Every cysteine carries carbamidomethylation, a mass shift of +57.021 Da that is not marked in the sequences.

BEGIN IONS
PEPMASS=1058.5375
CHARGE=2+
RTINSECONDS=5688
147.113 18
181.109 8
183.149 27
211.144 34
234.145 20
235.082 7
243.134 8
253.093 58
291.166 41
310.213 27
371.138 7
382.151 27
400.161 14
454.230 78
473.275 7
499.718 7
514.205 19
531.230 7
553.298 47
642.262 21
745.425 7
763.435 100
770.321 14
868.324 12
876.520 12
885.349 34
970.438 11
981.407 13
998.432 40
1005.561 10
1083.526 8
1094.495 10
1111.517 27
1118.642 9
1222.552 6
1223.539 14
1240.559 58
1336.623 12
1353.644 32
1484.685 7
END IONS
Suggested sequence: HDFNQQDLIEIPIVYGSK
Confidence in the match: high
Mods: none
Calculated mass: 2115.0637 Da
Precursor error: -1.5 ppm
Intensity explained: 96%
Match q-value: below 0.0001
Stretches of unproven order: H1-D2, P12-I13
Fragment annotation: 147.11 = y_1; 183.15 = int. IP-CO; 211.14 = int. IP; 234.15 = y_2; 235.08 = b_2-H2O; 243.13 = int. IE; 253.09 = b_2; 291.17 = y_3; 310.21 = int. PIV; 382.15 = b_3-H2O; 400.16 = b_3; 454.23 = y_4; 473.28 = int. PIVY; 514.21 = b_4; 553.30 = y_5; 642.26 = b_5; 745.43 = y_7-H2O; 763.44 = y_7; 770.32 = b_6; 868.32 = b_7-NH3; 876.52 = y_8; 885.35 = b_7; 970.44 = a_8; 981.41 = b_8-NH3; 998.43 = b_8; 1005.56 = y_9; 1083.53 = a_9; 1094.50 = b_9-NH3; 1111.52 = b_9; 1118.64 = y_10; 1222.55 = b_10-H2O; 1223.54 = b_10-NH3; 1240.56 = b_10; 1336.62 = b_11-NH3; 1353.64 = b_11

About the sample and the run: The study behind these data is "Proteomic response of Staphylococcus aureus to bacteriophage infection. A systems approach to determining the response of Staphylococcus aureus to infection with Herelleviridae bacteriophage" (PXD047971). The sample was prepared from Staphylococcus aureus. Recorded for this sample: strain: SA191REV (sequence type 239); material: cells; medium: LB. Enzyme: trypsin. MS instrument: Q Exactive HF.